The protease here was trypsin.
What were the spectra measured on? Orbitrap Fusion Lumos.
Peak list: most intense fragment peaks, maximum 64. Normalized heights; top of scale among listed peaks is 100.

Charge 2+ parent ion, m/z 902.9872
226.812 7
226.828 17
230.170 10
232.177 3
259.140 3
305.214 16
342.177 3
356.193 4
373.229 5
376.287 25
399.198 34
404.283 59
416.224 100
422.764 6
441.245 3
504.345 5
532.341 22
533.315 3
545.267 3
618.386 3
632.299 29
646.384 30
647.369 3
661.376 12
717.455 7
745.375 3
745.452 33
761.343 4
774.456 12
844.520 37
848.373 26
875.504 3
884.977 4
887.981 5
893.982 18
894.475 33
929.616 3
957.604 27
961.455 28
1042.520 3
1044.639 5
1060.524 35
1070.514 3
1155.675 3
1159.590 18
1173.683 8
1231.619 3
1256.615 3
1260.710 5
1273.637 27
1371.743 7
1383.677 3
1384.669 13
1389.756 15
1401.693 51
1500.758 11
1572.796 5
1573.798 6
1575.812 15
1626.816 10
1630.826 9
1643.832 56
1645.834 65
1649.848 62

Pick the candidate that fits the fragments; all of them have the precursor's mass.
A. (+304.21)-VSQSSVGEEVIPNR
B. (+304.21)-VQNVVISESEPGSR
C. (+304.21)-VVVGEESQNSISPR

(+304.21)-VQNVVISESEPGSR, choice B. Compare the matched b and y ions: 2 for A, 20 for B and 2 for C.

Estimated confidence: near certain
Assigned peaks: tag ion 305.214; internal QNV 342.177; a1 376.287; y4-NH3 399.198; b1 404.283; y4 416.224; internal QNVV 441.245; a2 504.345; b2 532.341; y5 545.267; a3 618.386; y6 632.299; b3 646.384; a4 717.455; b4 745.452; y7 761.343; b5 844.520; y8 848.373; parent-H2O++ 893.982; parent-NH3++ 894.475; a6 929.616; b6 957.604; y9 961.455; y10-H2O 1042.520; b7 1044.639; y10 1060.524; b8-H2O 1155.675; y11 1159.590; b8 1173.683; y12-NH3 1256.615; b9 1260.710; y12 1273.637; b10-H2O 1371.743; y13-H2O 1383.677; y13-NH3 1384.669; b10 1389.756; y13 1401.693